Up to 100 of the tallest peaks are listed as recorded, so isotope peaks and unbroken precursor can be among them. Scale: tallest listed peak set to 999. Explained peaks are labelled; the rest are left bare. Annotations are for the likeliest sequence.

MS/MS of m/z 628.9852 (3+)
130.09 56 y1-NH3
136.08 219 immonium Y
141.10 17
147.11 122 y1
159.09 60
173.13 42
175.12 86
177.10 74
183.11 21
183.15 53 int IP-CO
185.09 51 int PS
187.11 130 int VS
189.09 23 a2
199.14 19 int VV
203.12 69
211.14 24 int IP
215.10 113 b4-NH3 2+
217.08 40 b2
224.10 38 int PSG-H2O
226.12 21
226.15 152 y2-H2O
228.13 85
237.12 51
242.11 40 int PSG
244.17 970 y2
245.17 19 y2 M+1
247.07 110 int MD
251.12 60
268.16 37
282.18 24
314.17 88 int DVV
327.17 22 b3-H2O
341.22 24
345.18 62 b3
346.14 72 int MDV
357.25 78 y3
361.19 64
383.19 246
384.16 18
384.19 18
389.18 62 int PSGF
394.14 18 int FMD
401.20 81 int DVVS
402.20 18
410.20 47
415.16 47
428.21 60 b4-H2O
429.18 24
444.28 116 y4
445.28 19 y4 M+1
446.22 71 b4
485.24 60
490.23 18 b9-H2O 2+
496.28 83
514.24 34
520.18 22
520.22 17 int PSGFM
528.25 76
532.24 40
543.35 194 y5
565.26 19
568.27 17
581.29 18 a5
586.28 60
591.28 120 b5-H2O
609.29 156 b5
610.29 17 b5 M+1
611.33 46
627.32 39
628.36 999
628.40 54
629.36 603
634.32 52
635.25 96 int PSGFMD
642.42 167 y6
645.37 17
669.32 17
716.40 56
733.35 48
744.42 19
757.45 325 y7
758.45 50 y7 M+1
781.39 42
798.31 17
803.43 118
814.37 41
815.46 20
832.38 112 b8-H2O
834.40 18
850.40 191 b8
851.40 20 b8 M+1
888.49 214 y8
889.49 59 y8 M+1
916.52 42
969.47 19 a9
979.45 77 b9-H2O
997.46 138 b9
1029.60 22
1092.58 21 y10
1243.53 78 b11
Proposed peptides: {"TDKTYPSGFMDVVSIPK": "near certain"}
Modified residues: none
Monoisotopic mass: 1883.9339 Da
Precursor mass error: -0.1 ppm
Backbone bonds with an ion: 14 of 16
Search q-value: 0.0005

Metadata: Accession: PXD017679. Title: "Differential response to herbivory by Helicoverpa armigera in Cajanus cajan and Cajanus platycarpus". In terms of species, the sample is from Cajanus cajan. Conditions of this sample: material: leaf. Protein cleavage by trypsin. Data were collected on Q Exactive HF.